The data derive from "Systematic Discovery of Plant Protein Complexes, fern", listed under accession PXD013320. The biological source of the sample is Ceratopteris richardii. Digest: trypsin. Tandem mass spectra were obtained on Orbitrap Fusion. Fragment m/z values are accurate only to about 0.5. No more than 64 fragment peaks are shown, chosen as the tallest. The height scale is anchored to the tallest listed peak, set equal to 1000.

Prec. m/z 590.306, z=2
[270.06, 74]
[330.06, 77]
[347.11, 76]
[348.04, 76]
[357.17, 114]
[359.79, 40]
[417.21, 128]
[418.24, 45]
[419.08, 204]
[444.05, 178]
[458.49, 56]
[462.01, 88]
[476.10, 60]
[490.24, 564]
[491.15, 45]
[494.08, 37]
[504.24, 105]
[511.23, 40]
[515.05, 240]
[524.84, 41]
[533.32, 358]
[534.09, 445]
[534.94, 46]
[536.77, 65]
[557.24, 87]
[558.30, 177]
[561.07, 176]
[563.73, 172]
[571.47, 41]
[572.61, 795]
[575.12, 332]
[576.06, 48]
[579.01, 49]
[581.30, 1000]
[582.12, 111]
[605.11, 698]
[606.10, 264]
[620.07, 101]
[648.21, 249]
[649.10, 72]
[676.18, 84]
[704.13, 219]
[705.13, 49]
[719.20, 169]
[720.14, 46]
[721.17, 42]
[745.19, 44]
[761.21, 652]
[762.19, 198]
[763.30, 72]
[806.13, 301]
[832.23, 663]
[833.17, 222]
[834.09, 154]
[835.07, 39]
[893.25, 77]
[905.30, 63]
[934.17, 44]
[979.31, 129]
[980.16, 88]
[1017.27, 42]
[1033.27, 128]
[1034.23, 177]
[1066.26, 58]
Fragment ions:
330.06 b3-H2O+
417.21 y4+
418.24 y4+ 13C
419.08 b4+
476.10 b5+
490.24 y10++
504.24 y5+
534.09 y11++
575.12 b6+
576.06 b6+ 13C
581.30 p-H2O++
605.11 y6+
606.10 y6+ 13C
648.21 a7+
676.18 b7+
704.13 y7+
705.13 y7+ 13C
745.19 b8-H2O+
761.21 y8+
762.19 y8+ 13C
832.23 y9+
833.17 y9+ 13C
934.17 b10+
979.31 y10+
980.16 y10+ 13C
1033.27 b11+
1066.26 y11+
First choice: ISM(ox)AGVTSGNVK 0.99
PTMs: oxidation on M3 | Molecular formula: C48H86N14O18S | Order not shown by the fragments: G9-N10